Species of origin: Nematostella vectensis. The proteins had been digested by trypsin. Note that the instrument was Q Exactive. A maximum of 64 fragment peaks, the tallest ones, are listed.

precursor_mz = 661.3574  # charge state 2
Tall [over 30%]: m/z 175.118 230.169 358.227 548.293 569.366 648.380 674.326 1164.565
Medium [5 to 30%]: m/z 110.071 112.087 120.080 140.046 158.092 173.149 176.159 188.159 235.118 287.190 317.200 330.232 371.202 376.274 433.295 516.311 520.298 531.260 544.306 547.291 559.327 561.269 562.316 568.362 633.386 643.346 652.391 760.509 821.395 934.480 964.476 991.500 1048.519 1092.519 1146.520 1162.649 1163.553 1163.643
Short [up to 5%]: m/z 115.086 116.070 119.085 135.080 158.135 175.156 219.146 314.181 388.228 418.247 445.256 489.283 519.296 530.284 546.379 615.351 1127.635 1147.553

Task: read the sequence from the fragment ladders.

With a charge of 2+, the precursor at m/z 661.3574 amounts to 1320.700 Da as a neutral molecule.

The y-ion series, read from the C-terminus, with a start of 19.018 (water plus a proton):
y1 175.118: +156.100 = R
y ion 388.228: +213.110 = a gap that may be G + R, or N + V (this step gives no order)
y ion 648.380: +260.152 = a gap that may be F + L/I (this step gives no order)
y ion 964.476: +316.096 = a gap, left open
MH+ - last y ion: 357.23 = a gap that may be Q, or A + G, after taking off the terminal +229.16 (this step gives no order)

The b-ion series, read from the N-terminus, with a start of 1.007 (one proton):
b1 287.190: +286.183 = G with the terminal +229.16
b2 358.227: +71.037 = A
b3 445.256: +87.029 = S
b5 674.326: +229.070 = a gap that may be D + N (this step gives no order)
b6 821.395: +147.069 = F
b7 934.480: +113.085 = L/I
b8 991.500: +57.020 = G
b9 1048.519: +57.019 = G
MH+ less water exceeds the last b ion by 255.18, corresponding to a gap that may be R + V (this step gives no order)

Joining the ladders at b 1048.519 and y 175.118: 99.08 = V

Putting the steps together: (tmt)-GAS{229.070}FLGGVR. This is not a full sequence. Each L may be isoleucine.

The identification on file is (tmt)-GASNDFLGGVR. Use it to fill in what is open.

229.070 = ND (calculated 229.070)
Peptide mass: 1320.699 Da (calculated).

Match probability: 99%
Interpreted peaks: 230.169 [intact tag]; 358.227 [b2]; 674.326 [b5]; 648.380 [y6]; 175.118 [y1]; 821.395 [b6]; 330.232 [a2]; 120.080 [immonium F]; 1048.519 [b9]; 158.092 [y1-NH3]; 371.202 [y4-NH3]; 934.480 [b7]; 287.190 [b1]; 964.476 [y9]; 112.087 [immonium R-NH3]; 991.500 [b8]; 314.181 [y3-NH3]; 388.228 [y4]; 445.256 [b3]